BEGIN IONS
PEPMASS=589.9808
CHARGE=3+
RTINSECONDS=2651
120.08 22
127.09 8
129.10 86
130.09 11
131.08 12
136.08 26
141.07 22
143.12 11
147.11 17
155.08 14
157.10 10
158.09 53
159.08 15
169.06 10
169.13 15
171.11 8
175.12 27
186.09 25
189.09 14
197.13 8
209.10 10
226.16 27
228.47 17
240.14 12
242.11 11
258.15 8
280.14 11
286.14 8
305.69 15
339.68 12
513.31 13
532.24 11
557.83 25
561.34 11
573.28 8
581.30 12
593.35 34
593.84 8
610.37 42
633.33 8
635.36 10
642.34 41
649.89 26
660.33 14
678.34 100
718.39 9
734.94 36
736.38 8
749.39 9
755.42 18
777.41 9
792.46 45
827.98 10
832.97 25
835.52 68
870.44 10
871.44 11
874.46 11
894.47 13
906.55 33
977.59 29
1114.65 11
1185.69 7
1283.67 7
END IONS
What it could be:
  ASTPKPPGTGPVPSFAEK | 90%
Theoretical neutral mass: 1766.9203 Da
Intensity explained: 35%
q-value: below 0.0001
Source protein: ATP-dependent DNA helicase Q4 (RECQL4, O94761)
Position in protein: 137-154
Organism: Homo sapiens
Identified fragments: 120.08 = imm(F), 129.10 = y1-H2O, 130.09 = y1-NH3, 131.08 = a2, 141.07 = b2-H2O, 147.11 = y1, 159.08 = b2, 242.11 = b3-H2O, 258.15 = y2-H2O, 286.14 = internal STP, 339.68 = y6 2+, 532.24 = internal PSFAE, 581.30 = y5, 633.33 = y13-H2O 2+, 642.34 = y13 2+, 660.33 = y6-H2O, 678.34 = y6, 718.39 = b8-H2O, 874.46 = y8, 894.47 = b10, 1283.67 = y13

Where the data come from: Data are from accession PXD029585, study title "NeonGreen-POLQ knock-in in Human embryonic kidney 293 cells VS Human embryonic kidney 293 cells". Organism of origin: Homo sapiens. Sample conditions: strain: HEK-293T; material: nuclear extract; extract: mNeonGreen-Trap immunoprecipitation. Proteins were subjected to digestion with trypsin. Tandem mass spectra were obtained on Orbitrap Exploris 480 by means of HCD fragmentation.